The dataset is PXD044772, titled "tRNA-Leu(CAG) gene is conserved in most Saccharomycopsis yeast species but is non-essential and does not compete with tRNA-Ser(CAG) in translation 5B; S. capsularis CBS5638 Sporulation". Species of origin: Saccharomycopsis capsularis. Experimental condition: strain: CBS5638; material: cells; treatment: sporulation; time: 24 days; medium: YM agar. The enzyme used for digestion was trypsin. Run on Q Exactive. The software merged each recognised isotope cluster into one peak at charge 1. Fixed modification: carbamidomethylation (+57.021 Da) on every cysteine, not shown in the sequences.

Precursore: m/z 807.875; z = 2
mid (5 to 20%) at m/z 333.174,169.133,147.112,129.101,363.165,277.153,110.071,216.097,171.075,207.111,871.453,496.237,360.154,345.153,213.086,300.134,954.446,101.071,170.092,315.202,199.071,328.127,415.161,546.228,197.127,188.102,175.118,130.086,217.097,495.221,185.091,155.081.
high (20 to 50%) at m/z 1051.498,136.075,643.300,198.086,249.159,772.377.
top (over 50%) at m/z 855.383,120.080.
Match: QSFSNPVPDFYGEK
Match confidence: very high
Alternatives: nothing close
Monoisotopic mass: 1613.7362 Da; Protein match: Presequence translocated-associated motor subunit PAM17 (DASC09_022780, A0AAV5QJD3); Precursor neutral mass: 1613.735 Da
Peak assignments: 147.112 (y1); 333.174 (y3); 496.237 (y4); 643.300 (y5); 855.383 (y7); 954.446 (y8); 1051.498 (y9); 216.097 (b2); 363.165 (b3); 129.101 (y1-H2O); 130.086 (y1-NH3); 198.086 (b2-H2O); 199.071 (b2-NH3); 345.153 (b3-H2O); 546.228 (b5-H2O); 101.071 (a1); 188.102 (a2); 169.133 (int. PV-CO); 185.091 (int. PD-CO); 197.127 (int. PV); 213.086 (int. PD); 360.154 (int. PDF); 120.080 (immonium F); 136.075 (immonium Y)